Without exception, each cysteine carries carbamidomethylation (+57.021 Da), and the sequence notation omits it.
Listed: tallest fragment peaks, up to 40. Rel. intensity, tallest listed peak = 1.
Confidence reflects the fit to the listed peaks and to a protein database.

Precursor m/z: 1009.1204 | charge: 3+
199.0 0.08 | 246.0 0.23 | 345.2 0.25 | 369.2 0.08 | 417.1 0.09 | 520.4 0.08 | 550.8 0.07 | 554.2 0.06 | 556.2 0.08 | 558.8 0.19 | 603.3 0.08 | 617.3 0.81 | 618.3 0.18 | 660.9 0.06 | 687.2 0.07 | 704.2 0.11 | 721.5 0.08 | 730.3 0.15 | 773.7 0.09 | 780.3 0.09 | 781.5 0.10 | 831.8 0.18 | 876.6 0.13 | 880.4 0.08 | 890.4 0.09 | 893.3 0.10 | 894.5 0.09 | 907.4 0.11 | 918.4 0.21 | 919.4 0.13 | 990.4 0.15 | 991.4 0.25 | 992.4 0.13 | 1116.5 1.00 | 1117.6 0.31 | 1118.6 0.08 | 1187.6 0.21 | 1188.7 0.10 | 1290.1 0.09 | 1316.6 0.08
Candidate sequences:
1. NMVTQFWTEGDNANTEAPTSTIPETDR	90%
Chemical formula: C127H193N35O49S; Monoisotopic mass: 3024.3407 Da; Error: -0.4 ppm; Matched intensity: 74%; Bonds covered: 10 of 26; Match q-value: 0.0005
Peak identities:
246.0 b2
345.2 b3
520.4 y4
556.2 b5-H2O
558.8 y10++
617.3 y5
618.3 y5 isotope
704.2 b6-NH3
730.3 y6
890.4 b7-NH3
907.4 b7
918.4 y8
919.4 y8 isotope
990.4 b8-H2O
991.4 b8-NH3
992.4 b8-NH3 isotope
1116.5 y10
1117.6 y10 isotope
1187.6 y11
1188.7 y11 isotope
1316.6 y12

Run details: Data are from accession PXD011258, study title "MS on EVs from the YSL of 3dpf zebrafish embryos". The sample was obtained from Danio rerio. The sample: material: extracellular vesicles. The digest was prepared with trypsin. The instrument was LTQ Orbitrap, and the fragmentation method was HCD. MS2 resolution: low (0.5 m/z tolerance).